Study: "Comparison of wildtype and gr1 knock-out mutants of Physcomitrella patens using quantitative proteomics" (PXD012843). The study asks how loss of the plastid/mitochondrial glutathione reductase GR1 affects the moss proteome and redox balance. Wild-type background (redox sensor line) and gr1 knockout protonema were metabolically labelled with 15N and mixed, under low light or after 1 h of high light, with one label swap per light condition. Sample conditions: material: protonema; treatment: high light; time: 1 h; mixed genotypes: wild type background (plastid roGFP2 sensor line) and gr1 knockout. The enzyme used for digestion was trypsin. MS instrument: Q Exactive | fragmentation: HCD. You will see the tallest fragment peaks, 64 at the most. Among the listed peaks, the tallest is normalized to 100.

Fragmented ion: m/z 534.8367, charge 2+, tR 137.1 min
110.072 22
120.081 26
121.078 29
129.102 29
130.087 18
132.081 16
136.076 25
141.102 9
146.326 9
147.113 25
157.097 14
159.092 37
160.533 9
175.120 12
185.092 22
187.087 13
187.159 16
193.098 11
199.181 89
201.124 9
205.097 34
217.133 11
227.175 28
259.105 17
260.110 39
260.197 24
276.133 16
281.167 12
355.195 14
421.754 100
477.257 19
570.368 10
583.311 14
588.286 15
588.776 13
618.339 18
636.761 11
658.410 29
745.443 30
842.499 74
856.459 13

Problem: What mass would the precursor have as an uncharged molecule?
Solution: 1067.659 Da [(m/z − 1.00728) × 2].

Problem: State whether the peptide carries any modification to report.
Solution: The answer is no.

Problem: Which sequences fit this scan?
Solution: {"ILPSGLVELK": "confident, 99%"}

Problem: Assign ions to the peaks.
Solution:
147.113: y1+
260.197: y2+
658.410: y6+
745.443: y7+
842.499: y8+
421.754: y8++
227.175: b2+
129.102: y1-H2O+
130.087: y1-NH3+
199.181: a2+
157.097: int(PS-CO)
185.092: int(PS)
355.195: int(LPSG)
583.311: int(PSGLVE)

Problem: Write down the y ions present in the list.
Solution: y1, y2, y6, y7 and y8.